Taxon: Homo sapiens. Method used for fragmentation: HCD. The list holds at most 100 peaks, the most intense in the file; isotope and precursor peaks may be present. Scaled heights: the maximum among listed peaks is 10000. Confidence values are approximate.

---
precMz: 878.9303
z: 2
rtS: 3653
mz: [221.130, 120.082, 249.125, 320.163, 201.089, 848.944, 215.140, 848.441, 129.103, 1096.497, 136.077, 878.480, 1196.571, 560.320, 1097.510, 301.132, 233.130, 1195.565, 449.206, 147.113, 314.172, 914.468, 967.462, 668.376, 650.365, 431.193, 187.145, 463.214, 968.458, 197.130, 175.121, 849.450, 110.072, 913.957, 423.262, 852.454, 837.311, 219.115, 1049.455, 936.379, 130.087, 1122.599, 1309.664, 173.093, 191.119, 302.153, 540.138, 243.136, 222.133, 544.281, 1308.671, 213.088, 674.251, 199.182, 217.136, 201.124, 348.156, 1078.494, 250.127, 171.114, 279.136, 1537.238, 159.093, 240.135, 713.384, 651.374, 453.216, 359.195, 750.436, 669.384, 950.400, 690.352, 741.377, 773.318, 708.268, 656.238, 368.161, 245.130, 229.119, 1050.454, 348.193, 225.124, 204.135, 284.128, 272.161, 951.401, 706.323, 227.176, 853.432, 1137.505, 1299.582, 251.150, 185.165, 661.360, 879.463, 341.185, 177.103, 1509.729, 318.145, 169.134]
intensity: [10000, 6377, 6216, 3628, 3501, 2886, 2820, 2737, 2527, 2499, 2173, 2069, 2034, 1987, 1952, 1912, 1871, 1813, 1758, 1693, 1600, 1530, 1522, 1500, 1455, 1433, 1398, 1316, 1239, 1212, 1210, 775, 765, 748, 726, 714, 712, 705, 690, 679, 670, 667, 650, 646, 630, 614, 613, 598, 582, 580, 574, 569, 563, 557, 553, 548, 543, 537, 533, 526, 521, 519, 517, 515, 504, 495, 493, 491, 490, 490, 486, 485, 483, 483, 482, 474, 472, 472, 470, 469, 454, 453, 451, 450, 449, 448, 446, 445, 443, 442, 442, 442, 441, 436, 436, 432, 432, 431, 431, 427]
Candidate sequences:
#1 TFAELVEDYEHYIK - high, 99%
Molecular formula: C82H117N17O26 | Theoretical neutral mass: 1755.8356 Da | Protein: Probable ATP-dependent RNA helicase DDX20 (DDX20, Q9UHI6) | Protein positions: 590-603 | Protein's organism: Homo sapiens | Neutral mass: 1755.846 Da
Peak assignments:
imm(H) 110.072
imm(F) 120.082
y1-H2O 129.103
y1-NH3 130.087
imm(Y) 136.077
y1 147.113
int. AE-CO 173.093
int. FA-CO 191.119
int. AE 201.089
int. VE-CO 201.124
int. EL-CO 215.140
int. FA 219.115
a2 221.130
a2 iso1 222.133
int. EL-H2O 225.124
int. VE 229.119
int. EL 243.136
b2 249.125
b2 iso1 250.127
int. HY 301.132
b3-H2O 302.153
int. AEL 314.172
b3 320.163
int. FAE 348.156
y3 423.262
b4-H2O 431.193
b4 449.206
b5-H2O 544.281
y4 560.320
b6 661.360
y7 967.462
y7 iso1 968.458
y8-H2O 1078.494
y8 1096.497
y9 1195.565
y9 iso1 1196.571
y10 1308.671
y10 iso1 1309.664